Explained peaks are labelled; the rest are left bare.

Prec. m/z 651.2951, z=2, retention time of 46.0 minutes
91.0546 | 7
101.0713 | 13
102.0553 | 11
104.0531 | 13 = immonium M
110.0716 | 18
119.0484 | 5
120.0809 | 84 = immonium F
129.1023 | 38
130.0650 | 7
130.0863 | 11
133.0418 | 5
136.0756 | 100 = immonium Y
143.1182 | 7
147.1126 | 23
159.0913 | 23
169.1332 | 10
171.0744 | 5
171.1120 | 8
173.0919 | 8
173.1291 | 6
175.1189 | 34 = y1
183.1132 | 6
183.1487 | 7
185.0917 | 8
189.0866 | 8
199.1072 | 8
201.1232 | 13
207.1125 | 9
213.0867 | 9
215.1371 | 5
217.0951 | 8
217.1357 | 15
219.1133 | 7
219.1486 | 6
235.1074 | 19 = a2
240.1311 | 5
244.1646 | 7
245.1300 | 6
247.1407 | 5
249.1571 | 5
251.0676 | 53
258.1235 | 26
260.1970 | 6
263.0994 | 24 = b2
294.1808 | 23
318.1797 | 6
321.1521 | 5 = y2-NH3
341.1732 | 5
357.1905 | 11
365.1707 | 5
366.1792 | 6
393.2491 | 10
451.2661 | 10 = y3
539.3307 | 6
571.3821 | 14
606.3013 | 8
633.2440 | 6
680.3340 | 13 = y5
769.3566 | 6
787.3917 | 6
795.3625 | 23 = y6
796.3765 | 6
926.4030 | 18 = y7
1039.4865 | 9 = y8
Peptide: FDLMDNDLYR (secure, 99%)
Modifications: none | Theoretical neutral mass: 1300.5758 Da | Error: -0.1 ppm | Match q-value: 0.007 | Precursor neutral mass: 1300.576 Da | Order taken from the database: F1-D2, N6-D7, L8-Y9

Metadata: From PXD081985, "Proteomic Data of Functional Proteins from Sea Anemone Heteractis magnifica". Experimental condition: organism: Heteractis magnifica; material: tentacle tissue. The protease used was trypsin. The fragmentation method was HCD, and the measurements were made on Q Exactive.